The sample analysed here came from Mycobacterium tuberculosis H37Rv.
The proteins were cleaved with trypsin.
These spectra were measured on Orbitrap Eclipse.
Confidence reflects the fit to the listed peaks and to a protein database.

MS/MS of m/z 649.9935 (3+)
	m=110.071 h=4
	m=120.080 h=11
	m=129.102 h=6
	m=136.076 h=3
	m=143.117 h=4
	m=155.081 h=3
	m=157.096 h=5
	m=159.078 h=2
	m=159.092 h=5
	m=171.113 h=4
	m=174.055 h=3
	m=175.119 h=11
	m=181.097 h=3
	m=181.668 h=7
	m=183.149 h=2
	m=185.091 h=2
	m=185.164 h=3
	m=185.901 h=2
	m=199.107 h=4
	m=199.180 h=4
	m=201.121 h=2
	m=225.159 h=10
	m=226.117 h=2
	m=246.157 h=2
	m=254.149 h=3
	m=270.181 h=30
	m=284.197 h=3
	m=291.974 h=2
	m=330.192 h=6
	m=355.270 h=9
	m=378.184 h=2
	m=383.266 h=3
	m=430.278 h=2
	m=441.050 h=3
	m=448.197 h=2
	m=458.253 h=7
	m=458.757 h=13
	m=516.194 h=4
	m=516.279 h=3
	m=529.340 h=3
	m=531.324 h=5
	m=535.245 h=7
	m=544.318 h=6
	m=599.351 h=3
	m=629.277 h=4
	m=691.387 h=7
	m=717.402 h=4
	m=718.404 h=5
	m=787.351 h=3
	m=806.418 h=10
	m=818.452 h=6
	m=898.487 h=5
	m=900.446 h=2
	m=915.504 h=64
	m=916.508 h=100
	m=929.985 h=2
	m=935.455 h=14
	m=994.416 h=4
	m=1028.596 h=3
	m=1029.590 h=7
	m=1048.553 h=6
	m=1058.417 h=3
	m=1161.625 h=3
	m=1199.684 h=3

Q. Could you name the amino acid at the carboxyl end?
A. The residue is arginine (R).

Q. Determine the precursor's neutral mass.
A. That works out to 1946.959 Da: (m/z − 1.00728) × 3.

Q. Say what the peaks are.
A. immonium F at 120.080, b2 at 159.078, y1 at 175.119, y2 at 246.157, b3-H2O at 254.149, y4 at 430.278, y5 at 544.318, y6 at 691.387, b8 at 787.351, y7 at 806.418, b9 at 900.446, y8 at 935.455, y9 at 1048.553, y10 at 1161.625

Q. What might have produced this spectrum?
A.
* ASLPSSDEIIEDFNAIAR - very high
Another precursor seems to contribute: VGLLPTWGLSVR (2+, m/z 649.39): b2 at 157.096, b3 at 270.181, b4 at 383.266, y5 at 531.324, y6 at 717.402, y7 at 818.452, y8 at 915.504, y9 at 1028.596